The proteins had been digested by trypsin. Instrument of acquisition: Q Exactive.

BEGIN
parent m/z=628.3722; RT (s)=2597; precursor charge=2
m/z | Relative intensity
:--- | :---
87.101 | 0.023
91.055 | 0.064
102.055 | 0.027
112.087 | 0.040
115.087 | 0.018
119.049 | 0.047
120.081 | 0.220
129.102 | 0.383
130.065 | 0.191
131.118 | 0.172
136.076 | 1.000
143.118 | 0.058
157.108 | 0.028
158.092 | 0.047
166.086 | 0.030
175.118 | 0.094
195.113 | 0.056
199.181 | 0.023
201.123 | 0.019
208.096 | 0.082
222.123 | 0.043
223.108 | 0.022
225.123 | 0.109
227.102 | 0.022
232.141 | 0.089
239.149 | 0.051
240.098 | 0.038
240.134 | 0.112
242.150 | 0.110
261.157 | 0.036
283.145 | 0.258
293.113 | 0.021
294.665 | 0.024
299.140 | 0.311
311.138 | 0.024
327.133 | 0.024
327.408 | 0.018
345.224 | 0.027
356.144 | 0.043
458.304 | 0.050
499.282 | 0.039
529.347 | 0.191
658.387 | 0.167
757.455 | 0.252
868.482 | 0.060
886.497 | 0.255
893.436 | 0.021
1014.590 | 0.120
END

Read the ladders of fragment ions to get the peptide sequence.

Precursor (2+) at m/z 628.3722: neutral mass 1254.730 Da.

In the y series, reading runs from the C-terminus and begins at water plus a proton (19.018):
y1 175.118: +156.100 = R
y2 232.141: +57.023 = G
y3 345.224: +113.083 = L/I
y4 458.304: +113.080 = L/I
y5 529.347: +71.043 = A
y6 658.387: +129.040 = E
y7 757.455: +99.068 = V
y8 886.497: +129.042 = E
y9 1014.590: +128.093 = K
What is left from the last y ion to MH+: 241.15 = a gap that fits L/I + Q (order open)

The b ladder begins at 1.007 (a proton) and is read from the N-terminus:
b2 242.150: +241.143 = a gap that fits L/I + Q (order open)
b4 499.282: +257.132 = a gap that fits A + W, or E + K, or R + T (order open)

Reading, N- to C-terminus: [gap 241.143]KEVEALLGR (unresolved stretches are given as masses). Any L could be I.

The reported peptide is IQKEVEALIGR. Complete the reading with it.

241.143: IQ, 241.143 by calculation
The peptide's calculated mass is 1254.730 Da.

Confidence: secure, 99%
Annotation: 175.118 = y1 +R | 232.141 = y2 +G | 345.224 = y3 +I | 458.304 = y4 +L | 529.347 = y5 +A | 658.387 = y6 +E | 757.455 = y7 +V | 886.497 = y8 +E | 1014.590 = y9 +K | 242.150 = b2 +IQ | 499.282 = b4 +KE | 157.108 = y1-H2O | 158.092 = y1-NH3 | 868.482 = y8-H2O | 225.123 = b2-NH3 | 102.055 = imm E | 112.087 = imm R-NH3